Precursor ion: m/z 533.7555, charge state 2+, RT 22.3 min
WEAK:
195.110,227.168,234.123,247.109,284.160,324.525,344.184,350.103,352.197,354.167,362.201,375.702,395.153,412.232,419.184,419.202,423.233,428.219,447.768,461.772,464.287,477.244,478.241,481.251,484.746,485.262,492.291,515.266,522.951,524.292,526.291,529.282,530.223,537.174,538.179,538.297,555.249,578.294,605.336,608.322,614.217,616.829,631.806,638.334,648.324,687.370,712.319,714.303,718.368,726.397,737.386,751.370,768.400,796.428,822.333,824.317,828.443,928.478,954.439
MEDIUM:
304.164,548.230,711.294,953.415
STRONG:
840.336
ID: LIEYEDER
Estimated probability: 0.99
Modified residues: none
Formula: C46H71N11O18
Mass error: -1.3 ppm
Explained intensity: 52%
Bonds covered: 6 of 7
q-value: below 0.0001
Protein match: Probable flagellum biosynthesis repressor protein FlbT (flbT, B8H5S2)
Organism: Caulobacter vibrioides
Residues the ladder does not order: E7-R8
Annotated peaks: 304.164 is y2; 419.184 is y3; 530.223 is y4-H2O; 548.230 is y4; 648.324 is b5; 711.294 is y5; 840.336 is y6; 953.415 is y7

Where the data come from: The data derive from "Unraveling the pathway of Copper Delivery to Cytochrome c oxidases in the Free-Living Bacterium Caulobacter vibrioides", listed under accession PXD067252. Taxonomy: Caulobacter vibrioides NA1000. Experimental condition: strain: NA1000; material: whole cells. Protease: trypsin. Acquisition was done on timsTOF Pro.